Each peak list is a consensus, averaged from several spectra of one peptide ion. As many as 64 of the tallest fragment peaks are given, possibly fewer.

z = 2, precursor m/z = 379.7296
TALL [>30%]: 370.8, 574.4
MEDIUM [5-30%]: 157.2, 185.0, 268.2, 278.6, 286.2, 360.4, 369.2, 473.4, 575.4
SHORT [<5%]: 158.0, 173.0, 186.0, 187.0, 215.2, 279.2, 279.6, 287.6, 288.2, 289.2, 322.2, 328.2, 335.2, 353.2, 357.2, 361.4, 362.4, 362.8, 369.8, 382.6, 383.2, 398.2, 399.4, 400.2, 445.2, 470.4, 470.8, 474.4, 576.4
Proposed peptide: AITIANR
Est. probability: 90%
Modifications: none | Elemental formula: C32H59N11O10 | Monoisotopic mass: 757.4446 Da | Intensity explained: 81% | Bonds covered: 4 of 6 | Residues whose order the peaks leave open: A1-I2, N6-R7
Peak identities: 157.2 is a2 or y1-H2O; 185.0 is b2; 268.2 is b3-H2O; 286.2 is b3; 289.2 is y2; 360.4 is y3; 361.4 is y3 13C; 370.8 is precursor-H2O²⁺; 399.4 is b4; 473.4 is y4; 474.4 is y4 13C; 574.4 is y5; 575.4 is y5 13C

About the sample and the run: The biological material was derived from Danio rerio. The fragmentation method was CID. The fragment scans are low resolution (about ±0.5 m/z).